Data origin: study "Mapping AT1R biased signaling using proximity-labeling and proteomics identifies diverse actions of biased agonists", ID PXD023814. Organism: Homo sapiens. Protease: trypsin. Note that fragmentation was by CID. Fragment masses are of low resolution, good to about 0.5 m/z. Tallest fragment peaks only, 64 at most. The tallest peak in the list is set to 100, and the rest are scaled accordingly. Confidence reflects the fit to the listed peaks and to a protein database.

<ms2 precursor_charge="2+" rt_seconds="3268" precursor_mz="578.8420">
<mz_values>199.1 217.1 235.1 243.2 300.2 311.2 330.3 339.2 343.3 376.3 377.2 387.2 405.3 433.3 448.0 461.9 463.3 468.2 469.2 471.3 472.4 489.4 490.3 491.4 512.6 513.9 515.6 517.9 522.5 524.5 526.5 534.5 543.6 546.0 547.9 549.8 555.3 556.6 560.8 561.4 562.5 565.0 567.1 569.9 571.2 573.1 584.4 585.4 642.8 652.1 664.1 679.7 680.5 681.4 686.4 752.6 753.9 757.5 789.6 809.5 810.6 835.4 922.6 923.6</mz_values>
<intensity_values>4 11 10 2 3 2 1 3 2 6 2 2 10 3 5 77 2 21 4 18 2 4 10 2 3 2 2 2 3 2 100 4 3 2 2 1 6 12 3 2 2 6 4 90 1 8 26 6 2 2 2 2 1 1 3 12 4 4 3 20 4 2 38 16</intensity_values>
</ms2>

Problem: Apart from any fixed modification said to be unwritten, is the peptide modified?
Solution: Yes. What should be reported: a TMT 6/10/11-plex tag on the N-terminus.

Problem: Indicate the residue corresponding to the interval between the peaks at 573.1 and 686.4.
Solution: The interval measures 113.3 and matches leucine or isoleucine (L/I), residue mass 113.1.

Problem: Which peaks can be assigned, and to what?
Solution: y2+ (235.1), y4+ (405.3), y6+ (573.1), y7+ (686.4), b1+ (343.3), b2+ (471.3), b3+ (584.4), b5+ (752.6), b6+ (809.5), b7+ (922.6), y2-H2O+ (217.1), y4-H2O+ (387.2), y6-H2O+ (555.3), precursor-H2O++ (569.9), b2+ isotope (472.4), b3+ isotope (585.4), b6+ isotope (810.6), b7+ isotope (923.6)

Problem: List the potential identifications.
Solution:
1. (+229.16)-LQLPAGLES - 99%

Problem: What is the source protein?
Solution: Protein FAM171A1 (FAM171A1, Q5VUB5), residues 342 to 350.

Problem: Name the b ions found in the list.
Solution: b1, b2, b3, b5, b6 and b7.